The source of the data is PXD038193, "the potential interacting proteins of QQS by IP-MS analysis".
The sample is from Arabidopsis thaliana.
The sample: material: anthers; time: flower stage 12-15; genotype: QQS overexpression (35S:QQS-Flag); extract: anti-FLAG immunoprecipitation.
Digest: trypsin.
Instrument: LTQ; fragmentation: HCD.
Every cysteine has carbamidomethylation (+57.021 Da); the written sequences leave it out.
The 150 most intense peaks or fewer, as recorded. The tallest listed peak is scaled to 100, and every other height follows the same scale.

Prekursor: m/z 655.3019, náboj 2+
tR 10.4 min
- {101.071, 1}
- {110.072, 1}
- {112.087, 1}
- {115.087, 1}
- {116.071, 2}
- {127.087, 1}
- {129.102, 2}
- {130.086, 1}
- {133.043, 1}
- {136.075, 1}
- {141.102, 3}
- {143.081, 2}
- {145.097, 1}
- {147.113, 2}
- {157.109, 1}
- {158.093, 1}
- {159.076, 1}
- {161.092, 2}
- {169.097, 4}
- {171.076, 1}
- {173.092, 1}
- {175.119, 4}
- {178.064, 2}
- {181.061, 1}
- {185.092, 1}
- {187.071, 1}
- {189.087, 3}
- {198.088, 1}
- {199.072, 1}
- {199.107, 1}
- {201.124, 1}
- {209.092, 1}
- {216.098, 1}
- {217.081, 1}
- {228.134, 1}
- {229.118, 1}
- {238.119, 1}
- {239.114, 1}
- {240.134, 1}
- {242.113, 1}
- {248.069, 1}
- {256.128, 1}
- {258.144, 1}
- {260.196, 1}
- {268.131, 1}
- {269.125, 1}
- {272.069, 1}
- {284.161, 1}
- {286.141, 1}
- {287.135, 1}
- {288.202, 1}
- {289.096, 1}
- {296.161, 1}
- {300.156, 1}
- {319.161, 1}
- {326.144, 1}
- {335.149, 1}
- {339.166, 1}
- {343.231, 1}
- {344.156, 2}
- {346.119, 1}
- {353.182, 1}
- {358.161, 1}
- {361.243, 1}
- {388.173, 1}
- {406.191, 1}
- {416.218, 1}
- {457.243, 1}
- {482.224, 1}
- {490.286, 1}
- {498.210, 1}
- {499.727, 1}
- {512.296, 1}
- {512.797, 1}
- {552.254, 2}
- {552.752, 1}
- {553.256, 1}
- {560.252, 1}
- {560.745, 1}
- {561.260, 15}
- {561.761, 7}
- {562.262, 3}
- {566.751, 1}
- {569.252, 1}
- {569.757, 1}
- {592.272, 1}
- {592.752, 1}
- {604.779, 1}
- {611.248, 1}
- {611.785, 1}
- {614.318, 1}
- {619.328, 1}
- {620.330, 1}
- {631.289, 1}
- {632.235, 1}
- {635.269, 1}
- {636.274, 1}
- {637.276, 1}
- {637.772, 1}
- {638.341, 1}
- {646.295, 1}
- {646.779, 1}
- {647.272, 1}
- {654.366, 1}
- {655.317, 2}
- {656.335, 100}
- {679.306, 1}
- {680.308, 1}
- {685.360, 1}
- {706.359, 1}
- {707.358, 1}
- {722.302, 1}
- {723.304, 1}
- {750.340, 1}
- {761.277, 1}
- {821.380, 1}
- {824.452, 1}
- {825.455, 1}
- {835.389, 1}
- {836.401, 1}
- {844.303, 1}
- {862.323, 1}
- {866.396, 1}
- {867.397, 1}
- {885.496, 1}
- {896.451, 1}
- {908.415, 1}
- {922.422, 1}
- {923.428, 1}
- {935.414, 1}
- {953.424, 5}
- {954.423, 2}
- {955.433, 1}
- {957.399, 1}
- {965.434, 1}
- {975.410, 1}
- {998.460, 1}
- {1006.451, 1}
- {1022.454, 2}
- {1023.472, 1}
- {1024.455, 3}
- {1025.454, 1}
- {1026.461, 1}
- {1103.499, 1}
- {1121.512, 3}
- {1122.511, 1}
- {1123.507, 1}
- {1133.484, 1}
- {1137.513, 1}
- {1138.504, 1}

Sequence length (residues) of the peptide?
The peptide has 12 residues.

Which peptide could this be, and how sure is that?
1. STPASCSEETLK [confident, 99%]

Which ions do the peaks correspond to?
y1-H2O 129.102
y1-NH3 130.086
immonium C(cam) 133.043
internal-PA-CO 141.102
y1 147.113
internal-AS 159.076
a2 161.092
internal-PA 169.097
b2-H2O 171.076
b2 189.087
internal-SE-H2O 199.072
internal-TP 199.107
internal-SE 217.081
internal-PAS-H2O 238.119
internal-SC 248.069
internal-PAS 256.128
a3 258.144
y2 260.196
b3-H2O 268.131
b3 286.141
b4-H2O 339.166
y3-H2O 343.231
y3 361.243
y4 490.286
y10-H2O++ 552.254
y10-H2O++ isotope 552.752
y10-H2O++ 2nd isotope 553.256
y10++ 561.260
y10++ isotope 561.761
y10++ 2nd isotope 562.262
y11++ 611.785
y5 619.328
y5 isotope 620.330
internal-PASCSE 632.235
p-H2O++ 646.295
p-NH3++ 646.779
y6 706.359
y6 isotope 707.358
y7 866.396
y7 isotope 867.397
y8-H2O 935.414
y8 953.424
y8 isotope 954.423
y8 2nd isotope 955.433
y9-H2O 1006.451
y9 1024.455
y9 isotope 1025.454
y9 2nd isotope 1026.461
y10-H2O 1103.499
y10 1121.512
y10 isotope 1122.511
y10 2nd isotope 1123.507

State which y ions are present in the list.
y1, y2, y3, y4, y5, y6, y7, y8, y9, y10 and y11.

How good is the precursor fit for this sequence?
theoretical_mz=655.3006; error=+1.9 ppm.

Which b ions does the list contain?
b2 and b3.

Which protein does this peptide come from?
Mevalonate kinase (At5g27450, P46086), residues 83 to 94; it is shared, with other genes numbering 1.